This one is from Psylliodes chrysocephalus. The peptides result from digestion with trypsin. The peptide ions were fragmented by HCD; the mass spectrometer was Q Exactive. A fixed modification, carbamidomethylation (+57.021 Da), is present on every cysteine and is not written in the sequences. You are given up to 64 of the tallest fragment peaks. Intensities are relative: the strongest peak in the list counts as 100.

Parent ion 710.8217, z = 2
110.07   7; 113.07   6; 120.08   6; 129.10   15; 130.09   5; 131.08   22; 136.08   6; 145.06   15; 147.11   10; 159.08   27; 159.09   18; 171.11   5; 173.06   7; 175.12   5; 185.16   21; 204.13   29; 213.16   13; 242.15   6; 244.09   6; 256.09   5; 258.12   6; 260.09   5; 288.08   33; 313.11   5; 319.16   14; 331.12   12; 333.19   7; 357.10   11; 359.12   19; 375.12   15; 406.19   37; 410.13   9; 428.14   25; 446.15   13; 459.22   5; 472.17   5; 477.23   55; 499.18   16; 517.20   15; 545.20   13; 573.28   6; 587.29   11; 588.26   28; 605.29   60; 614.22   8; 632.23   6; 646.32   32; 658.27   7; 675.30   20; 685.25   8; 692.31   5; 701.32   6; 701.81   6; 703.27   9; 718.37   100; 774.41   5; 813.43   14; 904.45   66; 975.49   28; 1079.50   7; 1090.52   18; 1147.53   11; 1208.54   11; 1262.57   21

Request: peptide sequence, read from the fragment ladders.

A neutral mass of 1419.629 Da follows from the precursor at m/z 710.8217 with charge 2+.

Starting from water plus a proton (19.018), the y series reads from the C-terminus:
y1 147.11: +128.09 = K
y2 204.13: +57.02 = G
y3 319.16: +115.03 = D
y4 406.19: +87.03 = S
y5 477.23: +71.04 = A
y6 605.29: +128.06 = Q
y7 718.37: +113.08 = L/I
y8 904.45: +186.08 = W
y9 975.49: +71.04 = A
y10 1090.52: +115.03 = D
y11 1147.53: +57.01 = G
y12 1262.57: +115.04 = possibly D
Remaining mass between the last y ion and MH+: 158.07 = perhaps A + S, or G + T (order unknown)

b series, reading in from the N-terminus, initial value a proton (1.007):
b2 159.08: +158.07 = perhaps A + S, or G + T (order unknown)
b4 331.12: +172.04 = perhaps D + G (order unknown)
b5 446.15: +115.03 = D
b7 703.27: +257.12 = perhaps A + W, or E + K, or E + Q (order unknown)

Together the steps give [158.07 Da][115.04 Da]GDAWLQASDGK, with each open stretch written as its mass. Leu and Ile weigh the same, so both are written L.

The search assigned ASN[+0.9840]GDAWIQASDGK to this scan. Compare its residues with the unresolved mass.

158.07 Da is AS, whose residues add up to 158.069.
115.04 Da is N[+0.9840], whose residues add up to 115.027.
Calculated mass 1419.627 Da; observed 1419.629 Da.

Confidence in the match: firm
Assignments: y1-H2O+ 129.10; y1-NH3+ 130.09; a2+ 131.08; int(N[+0.9840]G-CO) 145.06; y1+ 147.11; b2+ 159.08; immonium W 159.09; int(N[+0.9840]G) 173.06; y2+ 204.13; int(IQ) 242.15; int(GDA) 244.09; b3-H2O+ 256.09; int(AW) 258.12; int(SN[+0.9840]G) 260.09; int(N[+0.9840]GD) 288.08; b4-H2O+ 313.11; y3+ 319.16; b4+ 331.12; int(N[+0.9840]GDA) 359.12; int(SN[+0.9840]GD) 375.12; y4+ 406.19; b5-H2O+ 428.14; b5+ 446.15; y5-H2O+ 459.22; y5+ 477.23; b6-H2O+ 499.18; y6-NH3+ 588.26; y6+ 605.29; y13++ 675.30; precursor-H2O++ 701.81; b7+ 703.27; y7+ 718.37; y8+ 904.45; y9+ 975.49; y10+ 1090.52; y11+ 1147.53; y12+ 1262.57